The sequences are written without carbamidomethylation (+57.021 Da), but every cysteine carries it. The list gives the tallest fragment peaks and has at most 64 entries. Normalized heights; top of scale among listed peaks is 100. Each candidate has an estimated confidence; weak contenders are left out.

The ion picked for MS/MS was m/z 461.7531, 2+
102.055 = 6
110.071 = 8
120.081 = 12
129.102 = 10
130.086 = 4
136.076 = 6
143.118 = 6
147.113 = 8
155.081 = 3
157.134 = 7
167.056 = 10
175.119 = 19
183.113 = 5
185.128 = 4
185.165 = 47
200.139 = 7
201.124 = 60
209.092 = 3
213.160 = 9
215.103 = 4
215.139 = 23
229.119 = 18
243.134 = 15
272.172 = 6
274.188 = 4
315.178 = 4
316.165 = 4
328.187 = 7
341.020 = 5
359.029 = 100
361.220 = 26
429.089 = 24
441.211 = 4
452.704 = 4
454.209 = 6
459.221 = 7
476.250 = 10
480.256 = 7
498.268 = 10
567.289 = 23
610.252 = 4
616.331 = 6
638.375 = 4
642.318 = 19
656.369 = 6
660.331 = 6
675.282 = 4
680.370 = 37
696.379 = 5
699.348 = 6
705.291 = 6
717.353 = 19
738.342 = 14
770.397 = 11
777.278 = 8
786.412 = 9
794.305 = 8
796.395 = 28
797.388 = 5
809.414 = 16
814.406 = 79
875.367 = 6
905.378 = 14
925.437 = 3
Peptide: LELSFSAR [0.99]
Monoisotopic mass: 921.4920 Da | Precursor error: -0.4 ppm | Intensity explained: 19% | Backbone bonds with an ion: 5 of 7 | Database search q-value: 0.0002 | Measured neutral mass: 921.492 Da | Order taken from the database: F5-A7
Peak annotations:
102.055 = 6 "immonium E"
110.071 = 8 "n/a"
120.081 = 12 "immonium F"
129.102 = 10 "n/a"
130.086 = 4 "n/a"
136.076 = 6 "n/a"
143.118 = 6 "n/a"
147.113 = 8 "n/a"
155.081 = 3 "n/a"
157.134 = 7 "n/a"
167.056 = 10 "n/a"
175.119 = 19 "y_1"
183.113 = 5 "n/a"
185.128 = 4 "n/a"
185.165 = 47 "n/a"
200.139 = 7 "n/a"
201.124 = 60 "n/a"
209.092 = 3 "n/a"
213.160 = 9 "n/a"
215.103 = 4 "n/a"
215.139 = 23 "a_2"
229.119 = 18 "n/a"
243.134 = 15 "b_2"
272.172 = 6 "n/a"
274.188 = 4 "n/a"
315.178 = 4 "y_3-18"
316.165 = 4 "y_3-17"
328.187 = 7 "n/a"
341.020 = 5 "n/a"
359.029 = 100 "n/a"
361.220 = 26 "n/a"
429.089 = 24 "n/a"
441.211 = 4 "n/a"
452.704 = 4 "n/a"
454.209 = 6 "n/a"
459.221 = 7 "n/a"
476.250 = 10 "n/a"
480.256 = 7 "y_4"
498.268 = 10 "n/a"
567.289 = 23 "y_5"
610.252 = 4 "n/a"
616.331 = 6 "n/a"
638.375 = 4 "n/a"
642.318 = 19 "n/a"
656.369 = 6 "n/a"
660.331 = 6 "n/a"
675.282 = 4 "n/a"
680.370 = 37 "y_6"
696.379 = 5 "n/a"
699.348 = 6 "n/a"
705.291 = 6 "n/a"
717.353 = 19 "n/a"
738.342 = 14 "n/a"
770.397 = 11 "n/a"
777.278 = 8 "n/a"
786.412 = 9 "n/a"
794.305 = 8 "n/a"
796.395 = 28 "n/a"
797.388 = 5 "n/a"
809.414 = 16 "y_7"
814.406 = 79 "n/a"
875.367 = 6 "n/a"
905.378 = 14 "n/a"
925.437 = 3 "n/a"

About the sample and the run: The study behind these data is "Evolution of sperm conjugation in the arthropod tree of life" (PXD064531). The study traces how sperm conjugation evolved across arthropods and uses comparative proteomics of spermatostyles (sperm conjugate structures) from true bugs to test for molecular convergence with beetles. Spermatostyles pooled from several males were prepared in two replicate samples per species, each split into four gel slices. Sample conditions: organism: Cuerna striata; material: spermatostyles (pooled from several males); extract: SDS-PAGE gel slice, in-gel tryptic digest; fraction: gel slice 3. Proteins were subjected to digestion with trypsin. Which instrument? Orbitrap Fusion Lumos.